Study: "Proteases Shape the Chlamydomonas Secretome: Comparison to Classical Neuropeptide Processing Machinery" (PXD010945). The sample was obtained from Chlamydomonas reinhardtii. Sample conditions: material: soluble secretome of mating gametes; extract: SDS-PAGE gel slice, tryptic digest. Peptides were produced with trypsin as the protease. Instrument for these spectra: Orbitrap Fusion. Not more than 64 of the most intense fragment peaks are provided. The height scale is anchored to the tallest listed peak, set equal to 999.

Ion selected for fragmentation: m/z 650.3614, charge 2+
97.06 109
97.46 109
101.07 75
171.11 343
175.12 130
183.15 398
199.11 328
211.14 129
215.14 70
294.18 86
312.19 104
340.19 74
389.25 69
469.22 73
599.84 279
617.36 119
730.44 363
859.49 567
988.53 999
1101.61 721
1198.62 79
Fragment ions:
988.53,y_8
1101.61,y_9
859.49,y_7
183.15,internal PL-CO
730.44,y_6
171.11,a_2
199.11,b_2
599.84,y_10^2
175.12,y_1
211.14,internal PL
617.36,y_5
312.19,b_3
294.18,b_3-H2O
340.19,internal PLE
469.22,internal PLEE
215.14,internal TI
389.25,y_3
Top candidate: TPLEELEVTIR, probability 0.99
Mods: none; Molecular formula: C57H98N14O20; Calculated mass: 1298.7082 Da; Error: +0.1 ppm; Matched intensity: 93%; Backbone bonds with an ion: 8 of 10; Protein match: peptidylprolyl isomerase (CHLRE_01g001750v5, A8JD56); Residues: 213-223; Organism: Chlamydomonas reinhardtii; Precursor neutral mass: 1298.708 Da